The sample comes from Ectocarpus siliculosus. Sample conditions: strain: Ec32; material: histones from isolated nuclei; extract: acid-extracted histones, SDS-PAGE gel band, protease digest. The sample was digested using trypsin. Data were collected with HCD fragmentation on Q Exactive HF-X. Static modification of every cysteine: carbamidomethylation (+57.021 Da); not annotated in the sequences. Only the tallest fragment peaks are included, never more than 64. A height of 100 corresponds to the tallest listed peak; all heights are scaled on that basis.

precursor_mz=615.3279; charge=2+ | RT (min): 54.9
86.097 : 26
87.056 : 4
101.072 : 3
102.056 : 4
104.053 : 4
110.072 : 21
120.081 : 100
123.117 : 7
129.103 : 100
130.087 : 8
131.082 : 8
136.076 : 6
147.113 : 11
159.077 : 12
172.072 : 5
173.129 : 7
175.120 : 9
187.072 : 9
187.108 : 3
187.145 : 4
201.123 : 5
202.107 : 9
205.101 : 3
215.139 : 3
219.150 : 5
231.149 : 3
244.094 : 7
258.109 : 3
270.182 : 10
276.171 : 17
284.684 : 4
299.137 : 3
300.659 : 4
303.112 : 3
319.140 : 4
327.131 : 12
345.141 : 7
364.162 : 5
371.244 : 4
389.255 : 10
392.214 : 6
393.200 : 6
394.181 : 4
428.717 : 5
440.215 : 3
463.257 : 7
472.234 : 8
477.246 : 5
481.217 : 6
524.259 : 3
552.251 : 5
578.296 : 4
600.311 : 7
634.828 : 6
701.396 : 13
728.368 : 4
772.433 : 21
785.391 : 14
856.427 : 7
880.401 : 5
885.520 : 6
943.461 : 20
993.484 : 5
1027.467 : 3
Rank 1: DAGTIAGLQVER (secure, 99%)
Modified residues: none
Calculated monoisotopic mass: 1228.6412 Da
Mass error: +0.1 ppm
Share of listed intensity explained: 21%
Bonds covered: 6 of 11
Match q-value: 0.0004
Protein: Heat shock protein 70 (Hsp, D7G5X8)
Residues: 29-40
Precursor neutral mass: 1228.641 Da
Identified fragments: L/I immonium 86.10, Q immonium 101.07, E immonium 102.06, a2 159.08, y1 175.12, b2 187.07, b3 244.09, b4-18 327.13, b4 345.14, b5-18 440.22, y6 701.40, y7 772.43, y8 885.52
Probably mixed in: FKLPEHLTMGNFVSAGGAHASGTK, 4+, precursor 615.06. Ions: y1 147.11, b2 276.17, b3 389.26, y4 392.21, y6 600.31, y8 728.37, y9 785.39, y10 856.43, y11 943.46